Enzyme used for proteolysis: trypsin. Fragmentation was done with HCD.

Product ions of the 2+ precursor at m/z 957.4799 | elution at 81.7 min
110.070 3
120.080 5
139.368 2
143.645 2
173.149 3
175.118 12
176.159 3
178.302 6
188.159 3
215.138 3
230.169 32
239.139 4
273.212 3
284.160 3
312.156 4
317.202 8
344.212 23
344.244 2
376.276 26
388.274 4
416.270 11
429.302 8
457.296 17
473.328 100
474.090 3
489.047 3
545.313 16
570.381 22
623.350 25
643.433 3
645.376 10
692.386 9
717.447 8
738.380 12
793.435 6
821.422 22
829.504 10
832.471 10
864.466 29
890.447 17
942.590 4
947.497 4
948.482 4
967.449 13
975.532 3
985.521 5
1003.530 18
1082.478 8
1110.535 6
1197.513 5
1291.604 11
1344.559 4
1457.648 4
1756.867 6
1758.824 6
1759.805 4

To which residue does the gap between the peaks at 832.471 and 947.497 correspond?
That is a gap of 115.026, so it matches aspartate (D) (residue mass 115.027).

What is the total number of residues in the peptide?
A total of 14 residues.

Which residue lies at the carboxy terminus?
Residue: arginine (R).

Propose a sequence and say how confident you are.
[TMT6plex]-NLLFDDNDDFSTIR 0.90

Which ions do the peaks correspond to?
mz,ion
230.169,intact tag
623.350,y5
344.212,b1
570.381,b3
457.296,b2
967.449,y8
738.380,y6
175.118,y1
1291.604,b9
832.471,b5
1082.478,y9
717.447,b4
429.302,a2
1197.513,y10
120.080,immonium F
1457.648,y12
948.482,prec-H2O(2+)
1344.559,y11
947.497,b6